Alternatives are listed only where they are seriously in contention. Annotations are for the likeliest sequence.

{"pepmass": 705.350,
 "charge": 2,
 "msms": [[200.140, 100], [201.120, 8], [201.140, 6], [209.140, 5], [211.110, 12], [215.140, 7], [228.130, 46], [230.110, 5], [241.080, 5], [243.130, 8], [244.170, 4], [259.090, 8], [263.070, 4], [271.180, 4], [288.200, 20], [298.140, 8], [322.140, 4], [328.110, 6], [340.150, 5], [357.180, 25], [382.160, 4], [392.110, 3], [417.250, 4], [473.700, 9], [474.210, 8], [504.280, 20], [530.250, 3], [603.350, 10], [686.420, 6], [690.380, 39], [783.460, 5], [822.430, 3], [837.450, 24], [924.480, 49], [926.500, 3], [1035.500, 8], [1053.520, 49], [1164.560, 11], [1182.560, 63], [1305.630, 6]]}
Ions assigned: y2 = 288.200; y3 = 417.250; y4 = 504.280; y5 = 603.350; y6 = 690.380; y7 = 837.450; y8 = 924.480; y9 = 1053.520; y10 = 1182.560; b2 = 228.130; b3 = 357.180; y2-NH3 = 271.180; y9-H2O = 1035.500; y10-H2O = 1164.560; b2-NH3 = 211.110; b3-NH3 = 340.150; a2 = 200.140; int SFS = 322.140
Top hit: NLEESFSVSELR (prob. 0.99)
Formula: C60H96N16O23 | Calculated mass: 1408.6834 Da | Backbone bonds with an ion: 9 of 11 | Observed mass: 1408.685 Da | Peptide ends: one end was not made by the enzyme | Order not fixed by the main ion series: N1-L2, L11-R12

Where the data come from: Organism(s): Rattus norvegicus. The study compares the hepatotoxicity of 3-n-butylphthalide and its major metabolites in primary human and rat hepatocytes, and maps covalent protein adducts formed by the reactive metabolite 3-OH-NBP. It also tests whether glutathione or N-acetylcysteine reduces these adducts. The single deposited run appears to be a control sample from rat hepatocytes. Cleavage enzyme: trypsin. Mass spectrometer used: Q Exactive HF-X.